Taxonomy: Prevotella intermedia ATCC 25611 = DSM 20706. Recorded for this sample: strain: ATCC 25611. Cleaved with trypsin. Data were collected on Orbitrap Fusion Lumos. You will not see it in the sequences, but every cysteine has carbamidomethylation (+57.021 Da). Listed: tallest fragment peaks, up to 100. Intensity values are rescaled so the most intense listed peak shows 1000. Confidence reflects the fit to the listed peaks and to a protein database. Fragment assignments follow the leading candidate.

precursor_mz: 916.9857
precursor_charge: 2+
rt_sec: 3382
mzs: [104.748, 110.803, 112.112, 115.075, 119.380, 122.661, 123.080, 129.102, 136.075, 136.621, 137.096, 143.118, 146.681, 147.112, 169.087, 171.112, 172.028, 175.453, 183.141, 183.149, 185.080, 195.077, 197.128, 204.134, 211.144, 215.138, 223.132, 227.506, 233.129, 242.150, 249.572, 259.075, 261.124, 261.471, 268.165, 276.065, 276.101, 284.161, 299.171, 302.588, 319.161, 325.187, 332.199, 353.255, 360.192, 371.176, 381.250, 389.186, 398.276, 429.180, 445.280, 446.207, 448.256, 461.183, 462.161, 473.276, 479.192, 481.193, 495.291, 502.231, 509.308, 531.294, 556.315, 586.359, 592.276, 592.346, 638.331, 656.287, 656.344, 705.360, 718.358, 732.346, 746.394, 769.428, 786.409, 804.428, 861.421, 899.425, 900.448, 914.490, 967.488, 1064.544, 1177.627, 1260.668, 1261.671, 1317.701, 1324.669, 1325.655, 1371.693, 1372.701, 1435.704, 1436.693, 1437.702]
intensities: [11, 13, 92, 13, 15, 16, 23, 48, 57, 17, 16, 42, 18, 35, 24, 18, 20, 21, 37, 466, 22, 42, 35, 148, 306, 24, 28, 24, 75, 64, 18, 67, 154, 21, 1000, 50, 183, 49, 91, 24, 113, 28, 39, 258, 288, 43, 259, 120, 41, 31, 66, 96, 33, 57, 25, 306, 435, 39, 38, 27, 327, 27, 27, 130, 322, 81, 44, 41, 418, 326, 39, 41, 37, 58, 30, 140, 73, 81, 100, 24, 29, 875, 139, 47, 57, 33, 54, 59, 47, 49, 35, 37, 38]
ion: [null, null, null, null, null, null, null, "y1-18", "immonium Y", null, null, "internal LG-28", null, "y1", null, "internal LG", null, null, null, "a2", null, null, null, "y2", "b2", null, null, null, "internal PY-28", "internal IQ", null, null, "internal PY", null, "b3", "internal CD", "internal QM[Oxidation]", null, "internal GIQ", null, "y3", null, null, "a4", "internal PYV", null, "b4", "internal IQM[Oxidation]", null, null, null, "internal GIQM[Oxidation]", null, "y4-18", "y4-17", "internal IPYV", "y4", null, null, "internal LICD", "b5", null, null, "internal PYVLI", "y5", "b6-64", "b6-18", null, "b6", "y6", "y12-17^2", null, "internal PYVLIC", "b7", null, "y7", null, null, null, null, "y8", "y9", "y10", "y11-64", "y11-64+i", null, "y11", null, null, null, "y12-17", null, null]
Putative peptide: [Delta:H(2)C(2)]-ALGIQM[Oxidation]IPYVLICDGK
Estimated probability: 90%
Matched intensity: 82% | Cleavages seen: 14 of 15 | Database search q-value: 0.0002